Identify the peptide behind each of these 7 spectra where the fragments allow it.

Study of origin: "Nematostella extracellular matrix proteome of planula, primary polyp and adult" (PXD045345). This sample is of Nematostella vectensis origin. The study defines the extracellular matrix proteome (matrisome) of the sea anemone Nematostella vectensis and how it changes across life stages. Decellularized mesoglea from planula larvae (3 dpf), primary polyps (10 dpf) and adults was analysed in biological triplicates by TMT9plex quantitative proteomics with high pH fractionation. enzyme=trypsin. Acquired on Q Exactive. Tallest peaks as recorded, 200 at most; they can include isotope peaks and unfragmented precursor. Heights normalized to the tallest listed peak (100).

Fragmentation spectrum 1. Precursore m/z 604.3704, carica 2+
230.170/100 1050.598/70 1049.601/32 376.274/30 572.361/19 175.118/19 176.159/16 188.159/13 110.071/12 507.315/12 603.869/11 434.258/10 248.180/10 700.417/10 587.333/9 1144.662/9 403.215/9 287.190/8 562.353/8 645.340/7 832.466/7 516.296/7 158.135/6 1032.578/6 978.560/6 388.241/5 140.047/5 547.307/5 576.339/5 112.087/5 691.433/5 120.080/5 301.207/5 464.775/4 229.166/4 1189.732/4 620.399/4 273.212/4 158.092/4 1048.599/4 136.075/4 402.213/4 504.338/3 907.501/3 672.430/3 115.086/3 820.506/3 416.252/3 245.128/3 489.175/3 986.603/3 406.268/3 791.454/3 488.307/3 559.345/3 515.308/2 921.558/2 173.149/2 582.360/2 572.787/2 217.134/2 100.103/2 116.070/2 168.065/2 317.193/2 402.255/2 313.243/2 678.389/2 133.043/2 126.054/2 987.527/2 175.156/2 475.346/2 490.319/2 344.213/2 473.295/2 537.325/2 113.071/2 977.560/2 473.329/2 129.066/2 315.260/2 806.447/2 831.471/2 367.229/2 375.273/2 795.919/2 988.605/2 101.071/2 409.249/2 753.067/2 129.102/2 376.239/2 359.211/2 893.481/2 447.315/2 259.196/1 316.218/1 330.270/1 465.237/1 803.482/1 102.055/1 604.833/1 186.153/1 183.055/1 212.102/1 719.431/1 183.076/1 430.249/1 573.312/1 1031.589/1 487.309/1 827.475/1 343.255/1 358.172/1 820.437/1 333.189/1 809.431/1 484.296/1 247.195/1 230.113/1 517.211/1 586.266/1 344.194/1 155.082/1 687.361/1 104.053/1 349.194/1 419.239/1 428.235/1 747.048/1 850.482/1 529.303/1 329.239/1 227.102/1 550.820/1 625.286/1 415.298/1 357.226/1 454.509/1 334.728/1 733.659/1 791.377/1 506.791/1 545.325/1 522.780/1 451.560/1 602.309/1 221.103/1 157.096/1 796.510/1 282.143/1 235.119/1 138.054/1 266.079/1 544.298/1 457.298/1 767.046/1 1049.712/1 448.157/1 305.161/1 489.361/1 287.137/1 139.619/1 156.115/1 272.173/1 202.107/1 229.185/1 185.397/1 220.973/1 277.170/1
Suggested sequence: [+229.1629]-GTQAIMK[+229.1629] via the M+1 peak, confident, 99%
Bonds covered: 6 of 6
Peak assignments: immonium Q = 101.071; immonium M = 104.053; whole tag = 230.170; a1 = 259.196; b1 = 287.190; y1 = 376.274; b2 = 388.241; a3 = 488.307; y2 = 507.315; b3 = 516.296; b4 = 587.333; prec²⁺ = 603.869; y3 = 620.399; y4 = 691.433; b5 = 700.417

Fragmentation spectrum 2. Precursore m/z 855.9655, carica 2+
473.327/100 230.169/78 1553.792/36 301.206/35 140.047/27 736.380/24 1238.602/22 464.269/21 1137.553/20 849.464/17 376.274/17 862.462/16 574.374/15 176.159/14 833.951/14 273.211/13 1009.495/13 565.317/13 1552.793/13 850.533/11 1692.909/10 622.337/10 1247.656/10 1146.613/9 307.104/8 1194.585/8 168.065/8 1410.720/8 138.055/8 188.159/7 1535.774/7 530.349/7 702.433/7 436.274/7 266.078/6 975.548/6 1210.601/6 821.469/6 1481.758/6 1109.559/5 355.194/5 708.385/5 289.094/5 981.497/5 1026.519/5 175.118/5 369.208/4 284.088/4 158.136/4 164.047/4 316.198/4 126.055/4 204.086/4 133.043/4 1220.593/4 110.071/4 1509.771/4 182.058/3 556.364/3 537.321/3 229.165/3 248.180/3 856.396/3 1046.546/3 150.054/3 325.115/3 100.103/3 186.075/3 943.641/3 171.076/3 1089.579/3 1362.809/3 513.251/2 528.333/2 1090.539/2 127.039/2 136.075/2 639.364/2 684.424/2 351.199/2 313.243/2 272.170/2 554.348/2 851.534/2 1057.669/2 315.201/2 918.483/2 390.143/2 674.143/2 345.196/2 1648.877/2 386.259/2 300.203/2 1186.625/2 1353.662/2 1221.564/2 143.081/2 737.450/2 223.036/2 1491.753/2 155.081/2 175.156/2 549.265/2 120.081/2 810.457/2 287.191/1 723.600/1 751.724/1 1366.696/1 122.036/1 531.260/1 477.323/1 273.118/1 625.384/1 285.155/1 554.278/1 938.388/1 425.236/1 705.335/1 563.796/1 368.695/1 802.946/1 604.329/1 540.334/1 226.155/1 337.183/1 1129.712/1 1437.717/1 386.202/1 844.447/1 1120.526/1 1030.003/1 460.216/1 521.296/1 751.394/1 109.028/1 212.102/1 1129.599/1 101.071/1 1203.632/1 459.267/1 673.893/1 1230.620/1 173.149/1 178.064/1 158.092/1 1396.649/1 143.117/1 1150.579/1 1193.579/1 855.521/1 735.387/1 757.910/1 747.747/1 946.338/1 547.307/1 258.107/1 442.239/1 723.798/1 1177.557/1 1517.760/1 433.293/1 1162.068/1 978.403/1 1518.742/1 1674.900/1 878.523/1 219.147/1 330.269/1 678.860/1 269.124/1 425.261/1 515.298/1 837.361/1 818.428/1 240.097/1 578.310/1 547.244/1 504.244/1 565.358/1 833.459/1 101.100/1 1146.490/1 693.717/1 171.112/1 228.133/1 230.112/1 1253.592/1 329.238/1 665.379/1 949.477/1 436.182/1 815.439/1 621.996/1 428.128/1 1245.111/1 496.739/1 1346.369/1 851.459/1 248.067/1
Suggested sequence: [+229.1629]-AYTGNLC[+57.0215]QTPK[+229.1629], confident, 99%
Bonds covered: 10 of 10
Peak assignments: immonium Q = 101.071; immonium C(cam) = 133.043; immonium Y = 136.075; int QT-H2O = 212.102; int NL = 228.133; int QT = 230.112; whole tag = 230.169; int TGN = 273.118; a1 = 273.211; int GNL = 285.155; int C[+57.0215]Q = 289.094; b1 = 301.206; y1 = 376.274; int TGNL = 386.202; int C[+57.0215]QT = 390.143; int YTGN = 436.182; a2 = 436.274; b2 = 464.269; y2 = 473.327; a3 = 537.321; b3-H2O = 547.307; y3-H2O = 556.364; b3 = 565.317; y3 = 574.374; b4-H2O = 604.329; b4 = 622.337; y4-H2O = 684.424; y4 = 702.433; a5 = 708.385; b5 = 736.380; a6 = 821.469; y5-H2O = 844.447; b6 = 849.464; y5 = 862.462; y6 = 975.548; a7 = 981.497; b7 = 1009.495; y7 = 1089.579; a8 = 1109.559; b8-NH3 = 1120.526; b8 = 1137.553; y8 = 1146.613; a9 = 1210.601; b9-H2O = 1220.593; b9-NH3 = 1221.564; y9-NH3 = 1230.620; b9 = 1238.602; y9 = 1247.656; y10 = 1410.720

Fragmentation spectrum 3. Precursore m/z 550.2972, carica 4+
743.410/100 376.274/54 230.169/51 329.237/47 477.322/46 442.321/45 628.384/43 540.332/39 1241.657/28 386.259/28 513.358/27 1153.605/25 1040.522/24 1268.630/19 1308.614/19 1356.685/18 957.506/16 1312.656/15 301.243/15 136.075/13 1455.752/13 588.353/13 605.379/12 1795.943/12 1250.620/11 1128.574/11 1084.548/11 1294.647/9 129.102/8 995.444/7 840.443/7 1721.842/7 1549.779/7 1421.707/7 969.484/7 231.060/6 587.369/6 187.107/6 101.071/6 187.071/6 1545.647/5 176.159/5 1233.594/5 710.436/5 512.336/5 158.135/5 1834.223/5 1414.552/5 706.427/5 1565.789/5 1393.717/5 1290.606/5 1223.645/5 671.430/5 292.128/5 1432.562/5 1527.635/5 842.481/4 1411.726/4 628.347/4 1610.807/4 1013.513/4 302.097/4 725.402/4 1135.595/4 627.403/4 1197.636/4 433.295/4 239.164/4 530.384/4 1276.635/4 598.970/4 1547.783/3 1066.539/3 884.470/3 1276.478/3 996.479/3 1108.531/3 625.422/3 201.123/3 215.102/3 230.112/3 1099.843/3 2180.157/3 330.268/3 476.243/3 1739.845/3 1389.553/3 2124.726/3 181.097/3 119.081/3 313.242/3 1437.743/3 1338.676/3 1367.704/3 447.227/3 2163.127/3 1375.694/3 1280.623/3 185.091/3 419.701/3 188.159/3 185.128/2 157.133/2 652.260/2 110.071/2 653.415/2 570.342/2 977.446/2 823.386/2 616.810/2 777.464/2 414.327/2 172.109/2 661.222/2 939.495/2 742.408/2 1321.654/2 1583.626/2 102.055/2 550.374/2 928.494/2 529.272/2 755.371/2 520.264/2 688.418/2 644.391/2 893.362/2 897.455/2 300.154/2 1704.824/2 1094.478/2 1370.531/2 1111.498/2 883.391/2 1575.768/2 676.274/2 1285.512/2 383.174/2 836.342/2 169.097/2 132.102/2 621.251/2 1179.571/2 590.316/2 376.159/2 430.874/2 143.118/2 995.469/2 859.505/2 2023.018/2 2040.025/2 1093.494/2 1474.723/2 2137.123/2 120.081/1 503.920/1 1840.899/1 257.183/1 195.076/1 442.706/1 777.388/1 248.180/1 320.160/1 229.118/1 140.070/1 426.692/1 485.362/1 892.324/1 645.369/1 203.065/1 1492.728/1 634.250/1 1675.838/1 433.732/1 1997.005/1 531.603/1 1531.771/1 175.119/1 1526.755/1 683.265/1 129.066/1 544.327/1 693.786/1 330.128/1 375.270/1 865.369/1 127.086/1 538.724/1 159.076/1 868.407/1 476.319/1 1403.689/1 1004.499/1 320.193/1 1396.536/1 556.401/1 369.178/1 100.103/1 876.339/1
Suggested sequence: [+229.1629]-VLADDVDLAELATQTK[+229.1629] + a calcium ion in place of two protons (+37.947 Da) (site open), fairly confident, 90%
Peak assignments: immonium Q = 101.071; int LA-CO = 157.133; int AD-CO = 159.076; int LA = 185.128; int AD = 187.071; int DV-CO = 187.107; int DL-CO = 201.123; int DD-CO = 203.065; int DV = 215.102; int DL = 229.118; int TQ = 230.112; whole tag = 230.169; int DD = 231.060; y2²⁺ = 239.164; int LAD = 300.154; a1 = 301.243; int ADD = 302.097; b1 = 329.237; int DDV = 330.128; y1 = 376.274; a2 = 414.327; b2 = 442.321; y2 = 477.322; a3 = 485.362; b3 = 513.358; y7-H2O²⁺ = 520.264; y7²⁺ = 529.272; y3-H2O = 587.369; y3-NH3 = 588.353; y3 = 605.379; b4 = 628.384; y4-H2O = 688.418; y4 = 706.427; b5-H2O = 725.402; b5 = 743.410; y5 = 777.464; b6 = 842.481; b7-H2O = 939.495; b7 = 957.506; y8 = 1128.574; y9-H2O = 1223.645; y9 = 1241.657; a10 = 1280.623; b10-H2O = 1290.606; b10 = 1308.614; y10-H2O = 1338.676; y10 = 1356.685; b11-H2O = 1403.689; b11 = 1421.707; y11-H2O = 1437.743; y11 = 1455.752; b12-H2O = 1474.723; b12 = 1492.728; b13-H2O = 1575.768; b14-NH3 = 1704.824; b14 = 1721.842

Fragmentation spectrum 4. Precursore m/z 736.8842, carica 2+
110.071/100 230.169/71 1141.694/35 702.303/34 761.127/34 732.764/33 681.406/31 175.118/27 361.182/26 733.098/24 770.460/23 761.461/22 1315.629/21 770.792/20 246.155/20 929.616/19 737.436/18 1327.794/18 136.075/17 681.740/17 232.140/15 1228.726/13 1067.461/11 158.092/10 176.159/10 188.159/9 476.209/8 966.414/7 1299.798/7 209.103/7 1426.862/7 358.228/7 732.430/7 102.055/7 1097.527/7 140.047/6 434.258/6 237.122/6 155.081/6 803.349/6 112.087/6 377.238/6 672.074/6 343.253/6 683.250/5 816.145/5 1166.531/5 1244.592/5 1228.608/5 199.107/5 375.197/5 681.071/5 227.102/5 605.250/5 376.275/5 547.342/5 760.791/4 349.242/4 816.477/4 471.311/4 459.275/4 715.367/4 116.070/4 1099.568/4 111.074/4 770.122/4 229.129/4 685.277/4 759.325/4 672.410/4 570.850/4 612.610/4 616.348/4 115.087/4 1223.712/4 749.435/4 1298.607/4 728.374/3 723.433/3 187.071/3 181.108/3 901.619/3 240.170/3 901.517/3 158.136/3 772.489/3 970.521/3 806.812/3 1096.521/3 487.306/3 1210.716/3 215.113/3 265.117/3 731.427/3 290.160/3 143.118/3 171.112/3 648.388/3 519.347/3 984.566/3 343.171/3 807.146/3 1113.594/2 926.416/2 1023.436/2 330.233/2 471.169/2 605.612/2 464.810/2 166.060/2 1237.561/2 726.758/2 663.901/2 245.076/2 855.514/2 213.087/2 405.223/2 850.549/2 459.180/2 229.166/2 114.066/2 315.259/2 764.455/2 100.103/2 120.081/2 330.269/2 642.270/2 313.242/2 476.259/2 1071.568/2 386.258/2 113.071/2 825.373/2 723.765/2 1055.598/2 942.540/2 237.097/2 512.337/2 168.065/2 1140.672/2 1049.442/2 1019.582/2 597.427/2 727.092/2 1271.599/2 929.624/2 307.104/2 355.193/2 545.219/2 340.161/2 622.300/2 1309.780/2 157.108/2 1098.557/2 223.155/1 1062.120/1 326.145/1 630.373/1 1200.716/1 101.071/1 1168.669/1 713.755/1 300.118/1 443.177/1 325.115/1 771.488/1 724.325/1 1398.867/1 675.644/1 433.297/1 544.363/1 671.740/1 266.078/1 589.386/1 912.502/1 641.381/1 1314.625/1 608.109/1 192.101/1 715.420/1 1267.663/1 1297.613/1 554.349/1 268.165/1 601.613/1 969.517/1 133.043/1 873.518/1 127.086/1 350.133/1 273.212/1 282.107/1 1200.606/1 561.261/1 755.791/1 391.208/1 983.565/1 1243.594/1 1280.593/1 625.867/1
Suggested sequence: [+229.1629]-FGITTYGQ[+0.9840]EAR, fairly confident, 85%; something else, doubtful, 15%
Bonds covered: 10 of 10
Peak assignments: immonium E = 102.055; immonium R-NH3 = 112.087; immonium F = 120.081; immonium Y = 136.075; y1-H2O = 157.108; y1-NH3 = 158.092; y1 = 175.118; y2-NH3 = 229.129; whole tag = 230.169; y2 = 246.155; a1 = 349.242; y3 = 375.197; b1 = 377.238; b2 = 434.258; a3 = 519.347; b3 = 547.342; y5 = 561.261; b4-H2O = 630.373; b4 = 648.388; y6 = 724.325; b5-H2O = 731.427; b5 = 749.435; y7 = 825.373; b6 = 912.502; y8 = 926.416; b7 = 969.517; y10 = 1096.521; b8 = 1098.557

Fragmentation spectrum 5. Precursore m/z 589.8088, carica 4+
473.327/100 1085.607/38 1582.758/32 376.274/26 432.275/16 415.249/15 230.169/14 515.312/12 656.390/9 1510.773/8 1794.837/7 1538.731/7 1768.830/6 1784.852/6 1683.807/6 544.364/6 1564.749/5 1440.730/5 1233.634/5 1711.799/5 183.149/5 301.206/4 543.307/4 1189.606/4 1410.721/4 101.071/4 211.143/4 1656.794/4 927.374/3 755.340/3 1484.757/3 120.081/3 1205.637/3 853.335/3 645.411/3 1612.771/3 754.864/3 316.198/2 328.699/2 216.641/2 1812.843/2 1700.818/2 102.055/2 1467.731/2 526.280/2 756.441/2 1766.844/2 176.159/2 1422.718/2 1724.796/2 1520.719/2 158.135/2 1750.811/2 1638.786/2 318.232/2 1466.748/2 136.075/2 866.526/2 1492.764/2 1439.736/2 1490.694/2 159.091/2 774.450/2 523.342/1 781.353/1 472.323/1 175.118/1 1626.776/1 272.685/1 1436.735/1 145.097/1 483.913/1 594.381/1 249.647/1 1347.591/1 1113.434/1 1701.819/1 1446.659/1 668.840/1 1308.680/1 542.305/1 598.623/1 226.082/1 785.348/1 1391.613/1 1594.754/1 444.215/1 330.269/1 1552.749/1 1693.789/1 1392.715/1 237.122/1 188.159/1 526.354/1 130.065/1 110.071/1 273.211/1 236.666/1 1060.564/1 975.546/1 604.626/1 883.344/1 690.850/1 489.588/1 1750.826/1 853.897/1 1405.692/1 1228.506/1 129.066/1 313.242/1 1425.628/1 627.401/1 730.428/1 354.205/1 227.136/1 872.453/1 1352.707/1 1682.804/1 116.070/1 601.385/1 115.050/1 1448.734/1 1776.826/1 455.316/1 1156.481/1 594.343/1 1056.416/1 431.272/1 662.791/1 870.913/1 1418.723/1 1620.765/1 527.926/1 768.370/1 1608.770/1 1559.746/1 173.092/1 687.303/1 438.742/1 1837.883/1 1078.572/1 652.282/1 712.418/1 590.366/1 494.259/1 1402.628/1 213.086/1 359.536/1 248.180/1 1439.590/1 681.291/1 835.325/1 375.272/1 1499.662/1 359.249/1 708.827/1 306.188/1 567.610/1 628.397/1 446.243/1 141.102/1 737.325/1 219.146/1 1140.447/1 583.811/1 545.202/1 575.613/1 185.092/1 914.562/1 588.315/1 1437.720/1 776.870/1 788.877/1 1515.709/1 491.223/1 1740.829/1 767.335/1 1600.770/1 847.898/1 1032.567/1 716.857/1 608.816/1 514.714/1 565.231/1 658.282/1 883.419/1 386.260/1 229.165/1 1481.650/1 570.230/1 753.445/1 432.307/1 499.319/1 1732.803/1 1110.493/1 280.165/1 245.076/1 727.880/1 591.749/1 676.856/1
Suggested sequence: [+229.1629]-ANQLPLVTEFSDETAPK[+229.1629], carrying a calcium ion in place of two protons (+37.947 Da) at an undetermined site, fairly confident, 90%
Peak assignments: immonium Q = 101.071; immonium E = 102.055; immonium F = 120.081; int TA-CO = 145.097; int TA = 173.092; int LP-CO = 183.149; int LP = 211.143; whole tag = 230.169; int DE = 245.076; y3²⁺ = 272.685; a1 = 273.211; b1 = 301.206; y1-NH3 = 359.249; y1 = 376.274; b2 = 415.249; y2-H2O = 455.316; y2 = 473.327; a3 = 515.312; b3-NH3 = 526.280; y3-H2O = 526.354; b3 = 543.307; y3 = 544.364; y4-H2O = 627.401; a4 = 628.397; y4 = 645.411; b4 = 656.390; y10-H2O²⁺ = 687.303; b5 = 753.445; y5-H2O = 756.441; y5 = 774.450; b6 = 866.526; y6-NH3 = 872.453; a9 = 1205.637; b9 = 1233.634; y10 = 1391.613; a11 = 1439.736; b11 = 1467.731; y11 = 1490.694; b12-H2O = 1564.749; b12 = 1582.758; y13-H2O = 1682.804; y13-NH3 = 1683.807; b13-H2O = 1693.789; y13 = 1700.818; y13 M+1 = 1701.819; b13 = 1711.799; a14 = 1784.852; b14-H2O = 1794.837; b14 = 1812.843

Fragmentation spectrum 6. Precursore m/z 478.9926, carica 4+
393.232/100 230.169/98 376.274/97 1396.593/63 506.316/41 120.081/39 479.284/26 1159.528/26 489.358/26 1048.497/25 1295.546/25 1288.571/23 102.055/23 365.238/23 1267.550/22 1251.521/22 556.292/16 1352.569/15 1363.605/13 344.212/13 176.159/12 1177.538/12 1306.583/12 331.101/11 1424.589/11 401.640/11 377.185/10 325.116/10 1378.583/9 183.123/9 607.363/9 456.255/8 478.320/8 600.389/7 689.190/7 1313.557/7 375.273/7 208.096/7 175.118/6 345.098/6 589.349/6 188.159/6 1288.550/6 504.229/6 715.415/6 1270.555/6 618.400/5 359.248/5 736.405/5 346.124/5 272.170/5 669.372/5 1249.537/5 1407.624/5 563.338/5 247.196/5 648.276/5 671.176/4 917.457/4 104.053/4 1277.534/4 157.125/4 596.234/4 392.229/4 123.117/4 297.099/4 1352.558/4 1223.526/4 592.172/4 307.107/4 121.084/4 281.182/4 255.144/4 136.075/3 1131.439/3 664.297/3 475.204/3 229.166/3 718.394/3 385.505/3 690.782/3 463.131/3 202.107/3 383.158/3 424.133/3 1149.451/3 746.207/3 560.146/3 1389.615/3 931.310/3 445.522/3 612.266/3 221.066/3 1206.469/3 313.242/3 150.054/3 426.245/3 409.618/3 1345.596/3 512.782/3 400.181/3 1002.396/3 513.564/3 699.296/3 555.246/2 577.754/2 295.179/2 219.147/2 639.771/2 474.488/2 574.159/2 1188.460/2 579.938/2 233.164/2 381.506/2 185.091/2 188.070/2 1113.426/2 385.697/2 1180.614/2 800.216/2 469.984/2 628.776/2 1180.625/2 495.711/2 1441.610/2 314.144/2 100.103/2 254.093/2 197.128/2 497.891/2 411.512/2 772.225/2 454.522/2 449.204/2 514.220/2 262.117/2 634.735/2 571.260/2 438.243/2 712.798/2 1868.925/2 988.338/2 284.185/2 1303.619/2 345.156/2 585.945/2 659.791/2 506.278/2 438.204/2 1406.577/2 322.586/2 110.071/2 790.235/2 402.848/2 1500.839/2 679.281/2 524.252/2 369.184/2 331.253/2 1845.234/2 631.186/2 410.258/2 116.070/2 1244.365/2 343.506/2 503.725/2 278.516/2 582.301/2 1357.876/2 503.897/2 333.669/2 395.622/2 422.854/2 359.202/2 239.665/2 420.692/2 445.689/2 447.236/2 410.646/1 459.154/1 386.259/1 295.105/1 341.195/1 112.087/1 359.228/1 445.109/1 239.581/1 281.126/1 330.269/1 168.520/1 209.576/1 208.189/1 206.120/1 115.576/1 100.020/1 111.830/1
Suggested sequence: none found

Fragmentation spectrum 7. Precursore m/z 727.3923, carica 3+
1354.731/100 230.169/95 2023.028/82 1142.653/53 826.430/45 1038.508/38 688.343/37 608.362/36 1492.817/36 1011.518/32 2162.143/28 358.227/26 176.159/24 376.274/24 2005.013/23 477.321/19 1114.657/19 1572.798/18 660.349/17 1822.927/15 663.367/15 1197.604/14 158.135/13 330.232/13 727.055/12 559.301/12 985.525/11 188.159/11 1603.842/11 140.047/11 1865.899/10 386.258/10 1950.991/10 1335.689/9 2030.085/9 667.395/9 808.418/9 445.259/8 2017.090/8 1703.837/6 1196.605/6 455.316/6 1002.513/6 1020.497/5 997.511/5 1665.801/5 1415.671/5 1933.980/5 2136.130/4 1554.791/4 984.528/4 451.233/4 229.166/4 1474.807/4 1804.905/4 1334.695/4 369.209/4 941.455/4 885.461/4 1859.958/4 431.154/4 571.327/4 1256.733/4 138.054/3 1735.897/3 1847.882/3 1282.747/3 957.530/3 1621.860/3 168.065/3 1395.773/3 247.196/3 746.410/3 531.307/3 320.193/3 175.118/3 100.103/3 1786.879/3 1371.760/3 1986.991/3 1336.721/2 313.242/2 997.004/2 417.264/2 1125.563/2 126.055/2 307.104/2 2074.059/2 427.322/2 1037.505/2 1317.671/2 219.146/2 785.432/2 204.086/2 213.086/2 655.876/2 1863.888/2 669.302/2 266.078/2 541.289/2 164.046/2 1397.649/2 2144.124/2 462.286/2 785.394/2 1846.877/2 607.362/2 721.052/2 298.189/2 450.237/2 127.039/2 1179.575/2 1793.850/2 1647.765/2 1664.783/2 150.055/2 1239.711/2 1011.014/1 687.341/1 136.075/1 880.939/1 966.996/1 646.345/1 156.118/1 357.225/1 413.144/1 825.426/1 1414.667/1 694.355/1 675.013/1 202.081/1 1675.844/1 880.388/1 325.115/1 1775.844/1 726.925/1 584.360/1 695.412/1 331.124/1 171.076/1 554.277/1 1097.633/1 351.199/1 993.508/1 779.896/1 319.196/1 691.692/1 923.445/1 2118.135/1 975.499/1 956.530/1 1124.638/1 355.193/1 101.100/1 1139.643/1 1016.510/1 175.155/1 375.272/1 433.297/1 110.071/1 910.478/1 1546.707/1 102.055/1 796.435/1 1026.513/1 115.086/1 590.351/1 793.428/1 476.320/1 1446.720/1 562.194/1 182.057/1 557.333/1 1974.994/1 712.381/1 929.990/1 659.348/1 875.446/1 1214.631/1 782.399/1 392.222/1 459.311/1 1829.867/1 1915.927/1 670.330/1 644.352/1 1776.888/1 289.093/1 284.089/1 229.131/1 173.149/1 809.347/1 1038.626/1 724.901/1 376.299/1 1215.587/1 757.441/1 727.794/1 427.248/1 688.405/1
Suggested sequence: [+229.1629]-QSNEPK[+229.1629]PDW[+31.9898]MTK[+229.1629], fairly confident, 90%
Bonds covered: 11 of 11
Peak assignments: immonium E = 102.055; int SN = 202.081; int PD = 213.086; whole tag = 230.169; a1 = 330.232; int SNE = 331.124; b1 = 358.227; y1 = 376.274; a2 = 417.264; b2-H2O = 427.248; int PK[+229.1629]-CO = 427.322; int PDW[+31.9898] = 431.154; b2 = 445.259; int PK[+229.1629] = 455.316; y2-H2O = 459.311; y2 = 477.321; a3 = 531.307; b3-H2O = 541.289; b3 = 559.301; int PDW[+31.9898]M = 562.194; int EPK[+229.1629] = 584.360; y3-H2O = 590.351; y3 = 608.362; a4 = 660.349; int PK[+229.1629]PD = 667.395; b4-H2O = 670.330; b4 = 688.343; b5 = 785.394; y4-H2O = 808.418; y4 = 826.430; int PK[+229.1629]PDW[+31.9898] = 885.461; y5-H2O = 923.445; y5 = 941.455; y6-H2O = 1020.497; y6 = 1038.508; a6 = 1114.657; b6-H2O = 1124.638; b6 = 1142.653; b7 = 1239.711; b8-H2O = 1336.721; b8 = 1354.731; y7 = 1395.773; y8-H2O = 1474.807; y8 = 1492.817; b9-H2O = 1554.791; b9 = 1572.798; y9-H2O = 1603.842; y9 = 1621.860; a10 = 1675.844; b10 = 1703.837; y10 = 1735.897; b11-H2O = 1786.879; y11 = 1822.927